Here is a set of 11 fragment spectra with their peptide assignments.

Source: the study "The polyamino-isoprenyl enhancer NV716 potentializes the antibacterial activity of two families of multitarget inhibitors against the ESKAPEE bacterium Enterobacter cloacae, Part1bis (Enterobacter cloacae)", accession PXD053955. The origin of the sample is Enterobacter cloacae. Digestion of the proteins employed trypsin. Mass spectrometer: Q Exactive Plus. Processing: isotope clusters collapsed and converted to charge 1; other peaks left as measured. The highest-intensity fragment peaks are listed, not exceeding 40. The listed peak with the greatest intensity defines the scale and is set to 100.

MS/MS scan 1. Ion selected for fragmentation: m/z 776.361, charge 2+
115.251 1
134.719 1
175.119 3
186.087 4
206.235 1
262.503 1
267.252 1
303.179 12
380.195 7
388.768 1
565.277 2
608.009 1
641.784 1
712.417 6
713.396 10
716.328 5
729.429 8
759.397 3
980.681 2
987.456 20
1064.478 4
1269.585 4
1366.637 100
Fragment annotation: 1366.637 [y14]; 987.456 [y10]; 303.179 [y2]; 380.195 [b4]; 716.328 [y7]; 1269.585 [y13]; 186.087 [b2]; 175.119 [y1]; 565.277 [b6]
Peptide call: GQPPGQPSSPGSGDQR
Confidence: 90%
Share of listed intensity explained: 78%; Protein: Uncharacterized protein (HWQ14_11250, A0A7H8UE75); Taxon: Enterobacter cloacae

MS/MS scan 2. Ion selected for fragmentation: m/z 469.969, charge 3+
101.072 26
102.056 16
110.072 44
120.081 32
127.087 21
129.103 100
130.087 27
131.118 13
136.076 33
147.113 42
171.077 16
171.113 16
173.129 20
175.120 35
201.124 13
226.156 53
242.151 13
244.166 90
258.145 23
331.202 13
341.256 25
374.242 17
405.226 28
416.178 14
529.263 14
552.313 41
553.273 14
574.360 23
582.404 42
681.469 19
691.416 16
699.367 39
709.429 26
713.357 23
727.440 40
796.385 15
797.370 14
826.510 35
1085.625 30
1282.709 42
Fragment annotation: 129.103 [y1-18]; 244.166 [y2]; 226.156 [y2-18]; 147.113 [y1]; 582.404 [y5]; 727.440 [b7]; 826.510 [b8]; 130.087 [y1-17]; 709.429 [b7-18]; 341.256 [b3]; 574.360 [b11-17^2+]; 681.469 [y6]
Peptide call: KLVPTSTVLPKPK
Confidence: 90%
Share of listed intensity explained: 45%

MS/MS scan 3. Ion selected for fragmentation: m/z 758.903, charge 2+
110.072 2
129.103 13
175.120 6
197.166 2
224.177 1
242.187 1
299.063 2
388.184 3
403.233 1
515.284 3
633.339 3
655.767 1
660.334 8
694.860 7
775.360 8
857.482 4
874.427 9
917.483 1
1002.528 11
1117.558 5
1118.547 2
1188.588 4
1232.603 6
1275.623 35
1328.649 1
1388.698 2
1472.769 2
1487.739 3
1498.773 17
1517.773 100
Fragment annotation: 1275.623 [y11]; 1002.528 [y8]; 874.427 [y7]; 660.334 [y5]; 775.360 [y6]; 694.860 [y12^2+]; 175.120 [y1]; 1117.558 [y9]; 857.482 [b8]; 1188.588 [y10]; 388.184 [y6^2+]; 515.284 [b5]; 1388.698 [y12]; 242.187 [b2]; 403.233 [y3]; 224.177 [b2-18]
Peptide call: KISADKVDQEVER
Confidence: 99%
Share of listed intensity explained: 41%

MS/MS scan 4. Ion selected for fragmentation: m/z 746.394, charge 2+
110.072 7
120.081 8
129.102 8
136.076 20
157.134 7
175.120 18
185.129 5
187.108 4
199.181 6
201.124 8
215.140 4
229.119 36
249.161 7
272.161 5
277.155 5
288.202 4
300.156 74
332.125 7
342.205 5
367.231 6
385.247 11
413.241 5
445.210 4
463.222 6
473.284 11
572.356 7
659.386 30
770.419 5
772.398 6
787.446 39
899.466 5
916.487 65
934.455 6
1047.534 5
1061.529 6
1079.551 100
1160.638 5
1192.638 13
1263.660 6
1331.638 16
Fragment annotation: 1079.551 [y9]; 300.156 [b3]; 916.487 [y8]; 787.446 [y7]; 229.119 [b2]; 659.386 [y6]; 136.076 [imm. Y]; 175.120 [y1]; 1192.638 [y10]; 473.284 [y4]; 385.247 [a4]; 201.124 [a2]; 157.134 [int AL-28]; 249.161 [int LY-28]; 572.356 [y5]; 463.222 [int DALY]; 1263.660 [y11]; 413.241 [b4]; 272.161 [a3]; 277.155 [int LY]; 899.466 [y8-17]; 770.419 [y7-17]; 185.129 [int AL]; 288.202 [y2]; 187.108 [int SV]
Peptide call: LDALYEQSVNALR
Confidence: 99%
Share of listed intensity explained: 83%; Protein: AMP nucleosidase (amn, A0ABD0BYE1); Taxon: Enterobacter cloacae

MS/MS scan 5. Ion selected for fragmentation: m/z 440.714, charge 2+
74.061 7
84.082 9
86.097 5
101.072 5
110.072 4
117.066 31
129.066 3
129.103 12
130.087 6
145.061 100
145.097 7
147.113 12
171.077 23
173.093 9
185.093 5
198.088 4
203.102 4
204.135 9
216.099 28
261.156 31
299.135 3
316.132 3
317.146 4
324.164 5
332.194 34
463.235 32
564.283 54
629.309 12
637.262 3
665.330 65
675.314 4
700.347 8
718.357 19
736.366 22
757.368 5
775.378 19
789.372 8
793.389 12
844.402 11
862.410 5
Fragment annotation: 145.061 [b2]; 665.330 [y7]; 564.283 [y6]; 332.194 [y4]; 463.235 [y5]; 261.156 [y3]; 117.066 [a2]; 216.099 [b3]; 736.366 [y8]; 775.378 [y9-18]; 718.357 [y8-18]; 147.113 [y1]; 793.389 [y9]; 129.103 [y1-18]; 84.082 [imm. K-17]; 204.135 [y2]; 173.093 [int AT]; 145.097 [int AT-28]; 74.061 [imm. T]; 130.087 [y1-17]; 185.093 [int TT-18]; 101.072 [int GA-28]; 324.164 [y7-18^2+]; 317.146 [b4]; 198.088 [b3-18]; 203.102 [int TT]; 299.135 [b4-18]; 129.066 [int GA]
Peptide call: SGATTMAGGK
Confidence: 99%
Share of listed intensity explained: 86%

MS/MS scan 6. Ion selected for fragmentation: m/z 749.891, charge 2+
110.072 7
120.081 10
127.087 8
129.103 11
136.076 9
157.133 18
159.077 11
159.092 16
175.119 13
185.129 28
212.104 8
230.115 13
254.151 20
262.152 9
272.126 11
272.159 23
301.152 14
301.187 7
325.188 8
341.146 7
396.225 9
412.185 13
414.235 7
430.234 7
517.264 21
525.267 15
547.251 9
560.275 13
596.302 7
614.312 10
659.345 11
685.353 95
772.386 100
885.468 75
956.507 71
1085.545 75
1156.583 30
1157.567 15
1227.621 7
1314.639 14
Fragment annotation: 772.386 [y8]; 685.353 [y7]; 1085.545 [y11]; 885.468 [y9]; 956.507 [y10]; 1156.583 [y12]; 185.129 [b2]; 272.159 [b3]; 517.264 [y5]; 254.151 [b3-18]; 157.133 [a2]; 525.267 [b6-18]; 301.152 [int ASAA]; 1314.639 [y14]; 230.115 [int ASA]; 272.126 [int AAE]; 159.077 [int AS]; 129.103 [y1-18]; 614.312 [b7]; 396.225 [b5-18]; 325.188 [b4-18]; 212.104 [int ASA-18]; 430.234 [y4]; 414.235 [b5]; 596.302 [b7-18]; 1227.621 [y13]
Peptide call: LASAAEALSPASGPEK
Confidence: 99%
Share of listed intensity explained: 83%; Protein: Dimethylsulfoxide reductase subunit A (dmsA, A0A7H8UIQ9); Taxon: Enterobacter cloacae

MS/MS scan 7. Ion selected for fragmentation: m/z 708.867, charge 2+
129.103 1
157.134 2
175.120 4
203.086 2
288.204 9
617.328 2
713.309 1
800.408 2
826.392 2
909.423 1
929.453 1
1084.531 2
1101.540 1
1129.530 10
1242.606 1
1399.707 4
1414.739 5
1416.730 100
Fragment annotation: 1416.730 [p]; 1129.530 [b11]; 288.204 [y2]; 175.120 [y1]; 1084.531 [y10-17]; 800.408 [b8]; 617.328 [y5]; 203.086 [b2]; 1101.540 [a11]; 1242.606 [b12]; 929.453 [b9]
Peptide call: MALGGVRDEAEIR
Confidence: 90%
Share of listed intensity explained: 89%

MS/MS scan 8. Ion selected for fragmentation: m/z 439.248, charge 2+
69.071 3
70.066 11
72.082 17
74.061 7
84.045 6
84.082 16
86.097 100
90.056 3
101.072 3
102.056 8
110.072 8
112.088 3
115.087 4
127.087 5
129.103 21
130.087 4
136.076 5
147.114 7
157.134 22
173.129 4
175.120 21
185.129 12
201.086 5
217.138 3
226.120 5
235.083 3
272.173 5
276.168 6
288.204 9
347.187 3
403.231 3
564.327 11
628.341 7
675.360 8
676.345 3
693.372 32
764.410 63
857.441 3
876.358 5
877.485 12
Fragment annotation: 86.097 [imm. L/I]; 764.410 [y6]; 693.372 [y5]; 157.134 [a2]; 175.120 [y1]; 84.082 [imm. K-17]; 185.129 [b2]; 564.327 [y4]; 102.056 [imm. E]; 675.360 [y5-18]; 84.045 [imm. E-18]; 201.086 [int AE]; 676.345 [y5-17]; 347.187 [y5^2+]; 112.088 [imm. R-17]
Peptide call: IAENFKR
Confidence: 95%
Share of listed intensity explained: 65%

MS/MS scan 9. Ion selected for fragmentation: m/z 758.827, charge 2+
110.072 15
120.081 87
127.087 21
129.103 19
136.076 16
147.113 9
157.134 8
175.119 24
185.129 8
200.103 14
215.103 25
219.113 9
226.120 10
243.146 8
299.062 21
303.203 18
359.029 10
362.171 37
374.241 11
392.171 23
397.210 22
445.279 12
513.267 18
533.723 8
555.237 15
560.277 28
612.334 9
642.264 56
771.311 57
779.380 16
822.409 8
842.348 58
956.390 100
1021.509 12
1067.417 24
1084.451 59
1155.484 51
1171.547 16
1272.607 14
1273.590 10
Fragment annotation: 956.390 [y8]; 120.081 [imm. F]; 1084.451 [y9]; 842.348 [y7]; 771.311 [y6]; 642.264 [y5]; 1155.484 [y10]; 362.171 [b3]; 215.103 [b2]; 175.119 [y1]; 1067.417 [y9-17]; 392.171 [y3]; 136.076 [imm. Y]; 555.237 [y4]; 200.103 [int AQ]; 219.113 [int FA]; 533.723 [y9-18^2+]
Peptide call: VDFAQNAESYGC(+57.02)R
Confidence: 99%
Share of listed intensity explained: 67%; Protein: 3D-(3,5/4)-trihydroxycyclohexane-1,2-dione acylhydrolase (Decyclizing) (iolD, A0A7H8UE90); Taxon: Enterobacter cloacae

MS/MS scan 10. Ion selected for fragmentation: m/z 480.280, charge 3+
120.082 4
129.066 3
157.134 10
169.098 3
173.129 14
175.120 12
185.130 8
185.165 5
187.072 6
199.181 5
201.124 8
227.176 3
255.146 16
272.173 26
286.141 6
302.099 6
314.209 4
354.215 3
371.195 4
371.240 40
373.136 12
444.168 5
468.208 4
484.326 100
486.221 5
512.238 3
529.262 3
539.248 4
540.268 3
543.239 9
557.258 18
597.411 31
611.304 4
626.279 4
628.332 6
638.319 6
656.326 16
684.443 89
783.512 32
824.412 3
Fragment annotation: 484.326 [y4]; 684.443 [y6]; 371.240 [y3]; 783.512 [y7]; 597.411 [y5]; 272.173 [y2]; 557.258 [b6]; 656.326 [b7]; 255.146 [y2-17]; 173.129 [int SL-28]; 175.120 [y1]; 373.136 [int AGED]; 157.134 [a2]; 201.124 [int SL]; 185.130 [b2]; 628.332 [a7]; 286.141 [int DAV]; 187.072 [int GE]; 638.319 [b7-18]; 302.099 [int GED]; 199.181 [int LI-28]; 486.221 [b5]; 371.195 [b4]; 539.248 [b6-18]; 468.208 [b5-18]; 314.209 [int SLI]; 529.262 [a6]; 824.412 [b9-18]; 354.215 [y3-17]; 129.066 [int AG]; 227.176 [int LI]
Peptide call: LAGEDAVVSLIVPR
Confidence: 99%
Share of listed intensity explained: 93%; Protein: DNA gyrase subunit A (gyrA, A0A7H8UF28); Taxon: Enterobacter cloacae

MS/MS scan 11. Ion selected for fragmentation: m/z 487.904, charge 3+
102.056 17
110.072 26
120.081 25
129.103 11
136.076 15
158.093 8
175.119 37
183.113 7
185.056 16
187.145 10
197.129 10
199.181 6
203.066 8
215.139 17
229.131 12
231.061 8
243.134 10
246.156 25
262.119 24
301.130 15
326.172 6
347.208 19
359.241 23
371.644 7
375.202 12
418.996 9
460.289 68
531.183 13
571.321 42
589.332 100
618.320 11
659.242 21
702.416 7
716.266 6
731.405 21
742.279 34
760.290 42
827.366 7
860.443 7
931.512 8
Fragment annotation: 589.332 [y5]; 460.289 [y4]; 571.321 [y5-18]; 760.290 [b6]; 175.119 [y1]; 742.279 [b6-18]; 110.072 [imm. H]; 246.156 [y2]; 359.241 [y3]; 659.242 [b5]; 215.139 [int TI]; 102.056 [imm. E]; 301.130 [int YH]; 136.076 [imm. Y]; 531.183 [b4]; 229.131 [y2-17]; 197.129 [int TI-18]; 187.145 [int TI-28]; 243.134 [int IE]; 231.061 [b2]; 158.093 [y1-17]; 203.066 [a2]; 371.644 [b6-18^2+]; 702.416 [y6]
Peptide call: DDYHQTIETIAR
Confidence: 99%
Share of listed intensity explained: 75%